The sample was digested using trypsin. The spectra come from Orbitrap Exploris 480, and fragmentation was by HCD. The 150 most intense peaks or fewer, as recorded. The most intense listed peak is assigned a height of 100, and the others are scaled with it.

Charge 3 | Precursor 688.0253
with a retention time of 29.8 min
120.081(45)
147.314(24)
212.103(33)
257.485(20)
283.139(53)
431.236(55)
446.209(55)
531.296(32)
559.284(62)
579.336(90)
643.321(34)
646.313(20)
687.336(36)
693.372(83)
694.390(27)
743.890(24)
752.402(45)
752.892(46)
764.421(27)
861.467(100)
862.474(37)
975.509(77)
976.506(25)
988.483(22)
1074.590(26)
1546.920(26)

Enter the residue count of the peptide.
It has 19 residues.

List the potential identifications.
PNSFIPGQFVNPANPAVHR
Confidence: near certain, 99%

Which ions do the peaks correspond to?
861.467 (y8); 579.336 (y5); 693.372 (y6); 975.509 (y9); 559.284 (b5); 446.209 (b4); 431.236 (y8 2+); 283.139 (internal PGQ); 120.081 (imm(F)); 752.402 (y14 2+); 862.474 (y8 isotope); 643.321 (internal PGQFVN); 212.103 (b2); 531.296 (a5); 764.421 (y7); 1074.590 (y10); 976.506 (y9 isotope); 743.890 (y14-NH3 2+); 988.483 (b9)

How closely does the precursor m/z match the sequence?
The error is -0.2 ppm, given a calculated m/z of 688.0254.

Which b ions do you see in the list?
b2, b4, b5 and b9.

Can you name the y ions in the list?
y5, y6, y7, y8, y9, y10 and y14.

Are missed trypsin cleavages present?
No site was missed.